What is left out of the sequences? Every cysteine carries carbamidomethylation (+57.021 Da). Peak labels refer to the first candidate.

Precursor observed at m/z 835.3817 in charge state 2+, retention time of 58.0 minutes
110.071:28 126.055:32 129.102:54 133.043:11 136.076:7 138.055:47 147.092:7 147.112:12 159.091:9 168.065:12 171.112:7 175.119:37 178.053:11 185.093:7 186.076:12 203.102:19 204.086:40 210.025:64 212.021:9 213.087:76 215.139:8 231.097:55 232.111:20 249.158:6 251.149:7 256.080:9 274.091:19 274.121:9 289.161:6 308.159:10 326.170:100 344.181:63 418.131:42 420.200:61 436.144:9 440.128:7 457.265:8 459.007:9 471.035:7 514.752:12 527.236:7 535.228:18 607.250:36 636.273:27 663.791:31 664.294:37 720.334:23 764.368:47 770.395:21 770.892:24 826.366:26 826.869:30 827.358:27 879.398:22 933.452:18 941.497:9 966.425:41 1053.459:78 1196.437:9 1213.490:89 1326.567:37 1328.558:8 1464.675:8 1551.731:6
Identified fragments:
175.12,y1 +R
289.16,y2 +N
420.20,y3 +M
535.23,y4 +D
636.27,y5 +T
764.37,y6 +K
879.40,y7 +D
966.43,y8 +S
1053.46,y9 +S
527.24,y9 2+
1213.49,y10 +C
607.25,y10 2+
1326.57,y11 +L
663.79,y11 2+
720.33,y12 2+ +I
231.10,b2 +ET
344.18,b3 +I
457.27,b4 +L
213.09,b2-H2O
326.17,b3-H2O
203.10,a2
826.37,p-H2O 2+
826.87,p-NH3 2+
215.14,int(TI)
274.12,int(LC)
133.04,C(cam) immonium
664.29,y11 2+ iso1
Assignment: ETILCSSDKTDMNR
Estimated probability: 99%
Mods: only the fixed ones
Formula: C65H112N20O27S2
Monoisotopic mass: 1668.7447 Da
Precursor mass error: +2.5 ppm
Bond coverage: 12 of 13
From protein: Calsyntenin-1 (CLSTN1, O94985)
Protein positions: 402-415
Species: Homo sapiens

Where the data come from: The material is from Homo sapiens. Enzyme used for proteolysis: trypsin. Fragmentation type: HCD.